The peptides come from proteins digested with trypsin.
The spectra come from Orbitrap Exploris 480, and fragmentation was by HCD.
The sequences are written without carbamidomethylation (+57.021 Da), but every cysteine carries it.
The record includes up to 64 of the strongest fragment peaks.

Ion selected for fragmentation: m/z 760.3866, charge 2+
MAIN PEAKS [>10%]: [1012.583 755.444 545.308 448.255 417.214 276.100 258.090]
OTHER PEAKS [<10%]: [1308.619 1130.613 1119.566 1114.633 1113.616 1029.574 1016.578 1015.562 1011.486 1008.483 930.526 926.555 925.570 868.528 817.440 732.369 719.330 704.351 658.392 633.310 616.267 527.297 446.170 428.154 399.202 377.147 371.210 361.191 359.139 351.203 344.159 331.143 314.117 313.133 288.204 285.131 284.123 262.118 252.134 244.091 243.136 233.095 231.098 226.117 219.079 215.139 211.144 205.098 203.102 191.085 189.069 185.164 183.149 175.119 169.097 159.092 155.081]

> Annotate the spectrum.
351.203 is y3 | 448.255 is y4 | 545.308 is y5 | 658.392 is y6 | 755.444 is y7 | 868.528 is y8 | 1012.583 is y10 | 189.069 is b2 | 276.100 is b3 | 258.090 is b3-H2O | 155.081 is int PG | 183.149 is int LP-CO | 191.085 is int SM-CO | 205.098 is int GF | 211.144 is int LP | 219.079 is int SM | 233.095 is int MT | 252.134 is int PPG | 377.147 is int GSMT | 399.202 is int PPGF

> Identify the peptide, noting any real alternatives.
MGSMTSGLPLPPGFK
Match confidence: secure, 99%

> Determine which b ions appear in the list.
b2 and b3.

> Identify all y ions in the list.
y3, y4, y5, y6, y7, y8 and y10.

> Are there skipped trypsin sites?
Missed sites: 0.

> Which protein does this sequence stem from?
Nucleoid-associated protein Rmet_2128 (Rmet_2128, Q1LLG9), residues 91 to 105.